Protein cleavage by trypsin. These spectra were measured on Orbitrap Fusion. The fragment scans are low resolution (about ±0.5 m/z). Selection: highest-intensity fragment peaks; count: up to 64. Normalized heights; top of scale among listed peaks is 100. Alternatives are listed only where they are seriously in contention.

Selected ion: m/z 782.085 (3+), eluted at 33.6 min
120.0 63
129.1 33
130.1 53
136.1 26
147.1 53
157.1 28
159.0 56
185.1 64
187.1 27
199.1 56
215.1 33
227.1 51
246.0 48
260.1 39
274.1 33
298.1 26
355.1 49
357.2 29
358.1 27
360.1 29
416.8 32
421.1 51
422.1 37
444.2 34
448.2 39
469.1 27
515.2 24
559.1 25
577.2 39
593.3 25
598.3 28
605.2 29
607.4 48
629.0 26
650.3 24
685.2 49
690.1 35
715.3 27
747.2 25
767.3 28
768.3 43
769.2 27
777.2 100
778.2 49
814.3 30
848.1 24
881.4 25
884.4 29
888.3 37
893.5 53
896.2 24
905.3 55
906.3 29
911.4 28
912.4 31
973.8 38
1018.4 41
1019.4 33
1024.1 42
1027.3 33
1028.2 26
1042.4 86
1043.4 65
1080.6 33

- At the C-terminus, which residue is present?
  Lysine, i.e. K.

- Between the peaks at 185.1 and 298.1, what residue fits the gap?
  A gap of 113.0 fits leucine or isoleucine (L/I), residue mass 113.1.

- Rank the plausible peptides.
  {"LAITC[Carbamidomethyl]PNKEWLLQSIEGMIK": "99%"}

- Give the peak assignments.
    777.2 y_7
  185.1 b_2
  159.0 Imm-W
  905.3 y_8
  147.1 y_1
  893.5 y_15^2
  778.2 y_7+i
  607.4 b_10^2
  1024.1 y_17^2
  1018.4 y_9
  577.2 y_5
  260.1 y_2
  448.2 y_4
  973.8 y_16^2
  1027.3 b_9
  1080.6 y_18^2
  1019.4 y_9+i
  906.3 y_8+i
  884.4 b_15^2 or y_15-18^2
  598.3 b_10-18^2
  298.1 b_3
  1028.2 b_9+i
  881.4 b_8-17
  650.3 y_11-18^2

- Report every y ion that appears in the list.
  y1, y2, y4, y5, y7, y8, y9, y15, y16, y17 and y18.

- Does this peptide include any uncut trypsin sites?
  missed=1; after K8.